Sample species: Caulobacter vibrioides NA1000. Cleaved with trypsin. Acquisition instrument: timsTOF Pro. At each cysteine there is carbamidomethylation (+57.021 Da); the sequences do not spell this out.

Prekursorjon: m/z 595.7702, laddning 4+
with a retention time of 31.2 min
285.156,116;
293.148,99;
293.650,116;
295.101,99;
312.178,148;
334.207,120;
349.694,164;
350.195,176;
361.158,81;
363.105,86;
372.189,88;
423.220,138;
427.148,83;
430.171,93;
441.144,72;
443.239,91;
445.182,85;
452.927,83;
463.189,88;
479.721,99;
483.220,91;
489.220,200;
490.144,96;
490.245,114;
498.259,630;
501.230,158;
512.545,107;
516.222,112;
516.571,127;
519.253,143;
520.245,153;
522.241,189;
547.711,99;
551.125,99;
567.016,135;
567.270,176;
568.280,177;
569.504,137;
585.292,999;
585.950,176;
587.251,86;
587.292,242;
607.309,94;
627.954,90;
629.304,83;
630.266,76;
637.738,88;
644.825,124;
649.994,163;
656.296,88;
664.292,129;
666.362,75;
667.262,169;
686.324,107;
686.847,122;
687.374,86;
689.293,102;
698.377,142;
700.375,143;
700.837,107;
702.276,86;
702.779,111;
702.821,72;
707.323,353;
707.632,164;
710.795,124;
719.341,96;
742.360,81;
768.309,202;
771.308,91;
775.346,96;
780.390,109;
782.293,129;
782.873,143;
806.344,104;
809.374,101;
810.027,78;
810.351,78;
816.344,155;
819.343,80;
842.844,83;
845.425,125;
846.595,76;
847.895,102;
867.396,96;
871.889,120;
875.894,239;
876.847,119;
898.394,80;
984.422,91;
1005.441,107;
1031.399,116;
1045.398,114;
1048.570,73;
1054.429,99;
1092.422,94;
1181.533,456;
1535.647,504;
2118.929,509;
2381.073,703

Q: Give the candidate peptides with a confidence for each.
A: DKQEEGEEM[Oxidation]AKEDFLSWHR - almost certain

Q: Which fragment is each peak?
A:
293.148  y(4)^2
312.178  y(2)
349.694  y(5)^2
372.189  b(3)
423.220  y(6)^2
483.220  b(4)-H2O
498.259  y(3)
501.230  b(4)
512.545  b(13)^3
520.245  KEDF internal
522.241  y(12)^3
567.016  y(18)^4
567.270  y(4)-H2O
585.292  y(4)
630.266  b(5)
644.825  y(10)^2
698.377  y(5)
702.276  b(12)-NH3^2
702.779  b(12)-NH3^2 13C
710.795  b(12)^2
768.309  b(13)^2
782.873  y(12)^2
816.344  b(7)
867.396  y(14)-NH3^2
875.894  y(14)^2
898.394  b(15)^2
1092.422  b(9)
2118.929  y(17)-H2O